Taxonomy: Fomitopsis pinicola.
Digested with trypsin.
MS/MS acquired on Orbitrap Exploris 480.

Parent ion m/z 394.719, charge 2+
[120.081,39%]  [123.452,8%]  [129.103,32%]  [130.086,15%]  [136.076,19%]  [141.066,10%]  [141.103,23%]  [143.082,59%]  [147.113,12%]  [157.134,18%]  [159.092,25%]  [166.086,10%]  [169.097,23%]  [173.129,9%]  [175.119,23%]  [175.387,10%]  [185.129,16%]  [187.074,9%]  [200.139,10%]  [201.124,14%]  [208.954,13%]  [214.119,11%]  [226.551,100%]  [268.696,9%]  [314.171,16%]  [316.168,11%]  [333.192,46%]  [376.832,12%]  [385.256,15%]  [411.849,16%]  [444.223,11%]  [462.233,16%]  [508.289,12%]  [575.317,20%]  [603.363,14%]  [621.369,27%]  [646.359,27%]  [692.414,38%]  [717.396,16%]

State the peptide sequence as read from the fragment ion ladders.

The precursor at m/z 394.719 with charge 2+ has a neutral mass of 787.423 Da.

Start at 19.018 (water plus a proton) and follow the y series from the C-terminus:
y1 147.113: +128.095 = K
y2 333.192: +186.079 = W
y3 462.233: +129.041 = E
y4 575.317: +113.084 = L/I
y5 646.359: +71.042 = A
y6 717.396: +71.037 = A
Intact peptide (MH+) less the final y ion: 71.03 = A

b-ion series, N-terminus onward, starting at 1.007 (a proton):
b2 143.082: +142.075 = possibly A + A
b3 214.119: +71.037 = A

Peptide: AAALEWK | calculated mass: 787.423 Da. The mass differences alone cannot distinguish L from I.

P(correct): 0.99
Fragment annotation:
- y1-H2O, 129.103
- y1-NH3, 130.086
- b2, 143.082
- y1, 147.113
- W immonium, 159.092
- b3, 214.119
- internal-ALE, 314.171
- y2-NH3, 316.168
- y2, 333.192
- y3-H2O, 444.223
- y3, 462.233
- y4, 575.317
- y5, 646.359
- y6, 717.396